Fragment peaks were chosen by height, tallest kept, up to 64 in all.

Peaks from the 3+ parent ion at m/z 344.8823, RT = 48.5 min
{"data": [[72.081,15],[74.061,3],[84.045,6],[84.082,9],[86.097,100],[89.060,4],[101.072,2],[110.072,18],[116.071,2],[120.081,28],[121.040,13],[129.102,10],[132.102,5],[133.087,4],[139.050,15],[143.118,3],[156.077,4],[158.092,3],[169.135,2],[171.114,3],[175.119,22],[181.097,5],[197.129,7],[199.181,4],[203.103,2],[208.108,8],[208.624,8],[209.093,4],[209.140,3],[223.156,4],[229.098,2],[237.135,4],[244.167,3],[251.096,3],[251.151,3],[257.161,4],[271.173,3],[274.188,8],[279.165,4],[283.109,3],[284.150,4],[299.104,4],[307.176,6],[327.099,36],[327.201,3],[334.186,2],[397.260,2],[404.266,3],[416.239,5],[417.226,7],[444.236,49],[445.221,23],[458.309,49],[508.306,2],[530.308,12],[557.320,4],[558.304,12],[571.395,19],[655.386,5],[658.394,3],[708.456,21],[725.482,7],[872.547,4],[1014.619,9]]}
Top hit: QPVHILAVR
Match probability: 99%
Other contenders: none
PTMs: none | Theoretical neutral mass: 1031.6240 Da | Precursor error: +1.0 ppm | Bond coverage: 6 of 8 | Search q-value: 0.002 | Organism: Homo sapiens | Neutral mass: 1031.625 Da | Order not shown by the fragments: Q1-P2, L6-A7
Marked peaks:
72.081 → imm. V
84.045 → imm. Q-17
86.097 → imm. L/I
101.072 → a1
110.072 → imm. H
143.118 → int. AV-28
158.092 → y1-17
169.135 → int. PV-28
171.114 → int. AV
175.119 → y1
197.129 → int. PV
208.108 → b2-18
209.093 → b2-17
209.140 → int. VH-28
223.156 → int. HI-28
237.135 → int. VH
251.151 → int. HI
257.161 → y2-17
274.188 → y2
279.165 → b5-18^2+
307.176 → b3-18
334.186 → int. PVH
404.266 → y7^2+
444.236 → b4-18
445.221 → b4-17
458.309 → y4
557.320 → b5-18
558.304 → b5-17
571.395 → y5
708.456 → y6

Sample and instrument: Sampled organism(s): Homo sapiens. Recorded for this sample: extract: MHC class I immunoprecipitated peptides. The peptides were measured without protease digestion. Spectra from orbitrap.